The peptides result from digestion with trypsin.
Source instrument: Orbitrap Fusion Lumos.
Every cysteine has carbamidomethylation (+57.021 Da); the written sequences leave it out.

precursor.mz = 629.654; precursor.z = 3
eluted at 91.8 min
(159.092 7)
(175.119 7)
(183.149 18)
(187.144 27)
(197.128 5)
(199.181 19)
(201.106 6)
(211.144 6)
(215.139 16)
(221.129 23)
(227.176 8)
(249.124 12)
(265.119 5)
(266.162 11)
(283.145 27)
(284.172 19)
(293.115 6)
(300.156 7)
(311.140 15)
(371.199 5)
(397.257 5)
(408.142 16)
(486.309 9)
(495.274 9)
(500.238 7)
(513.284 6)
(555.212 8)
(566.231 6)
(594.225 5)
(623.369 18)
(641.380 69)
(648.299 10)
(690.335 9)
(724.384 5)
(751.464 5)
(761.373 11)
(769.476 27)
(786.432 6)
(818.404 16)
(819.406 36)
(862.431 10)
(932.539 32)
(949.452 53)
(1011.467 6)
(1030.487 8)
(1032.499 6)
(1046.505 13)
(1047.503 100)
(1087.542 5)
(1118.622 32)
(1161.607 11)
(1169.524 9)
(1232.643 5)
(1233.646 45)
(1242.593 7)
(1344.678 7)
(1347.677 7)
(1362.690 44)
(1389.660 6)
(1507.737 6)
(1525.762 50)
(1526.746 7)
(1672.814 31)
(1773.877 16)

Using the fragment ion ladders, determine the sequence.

Precursor record: m/z 629.654 | charge 3+ | neutral mass 1885.940 Da.

y fragments, read from the C-terminus, starting with one water and one proton (19.018):
y2 284.172: +265.154 = possibly H + K (order not shown)
y3 397.257: +113.085 = L/I
y5 641.380: +244.123 = possibly F + P, or L/I + M (order not shown)
y6 769.476: +128.096 = K
y7 932.539: +163.063 = Y
y8 1118.622: +186.083 = W
y9 1233.646: +115.024 = D
y10 1362.690: +129.044 = E
y11 1525.762: +163.072 = Y
y12 1672.814: +147.052 = F
y13 1773.877: +101.063 = T
What remains between the final y ion and the whole peptide (MH+)? 113.07 = L/I

Putting the steps together: LTFYEDWYK[244.123 Da]L[265.154 Da]. This is not a full sequence. Any L could be I.

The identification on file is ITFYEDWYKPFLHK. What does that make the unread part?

244.123 Da is PF, whose residues add up to 244.121.
265.154 Da is HK, whose residues add up to 265.154.
Its calculated mass is 1885.940 Da, and the precursor gives 1885.940.

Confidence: secure
Annotated peaks: imm. W at 159.092 | a2 at 187.144 | b2-H2O at 197.128 | b2 at 215.139 | internal TF-CO at 221.129 | internal TF at 249.124 | internal YE-CO at 265.119 | y2-H2O at 266.162 | internal FY-CO at 283.145 | y2 at 284.172 | internal YE at 293.115 | internal FY at 311.140 | y3 at 397.257 | internal YED at 408.142 | internal KPFL at 486.309 | internal PFLH at 495.274 | internal FYED at 555.212 | internal YEDW at 594.225 | y5 at 641.380 | y6 at 769.476 | y7 at 932.539 | y8 at 1118.622 | y9 at 1233.646 | y10-H2O at 1344.678 | y10 at 1362.690 | y11-H2O at 1507.737 | y11 at 1525.762 | y12 at 1672.814 | y13 at 1773.877
Likely interfering peptide: IIEAIDAIVSTAYSHQR, 3+, precursor 629.67. Ions: y1 at 175.119 | b2 at 227.176 | y5 at 690.335 | y6 at 761.373 | y8 at 949.452 | y10 at 1161.607 | y11 at 1232.643 | y12 at 1347.677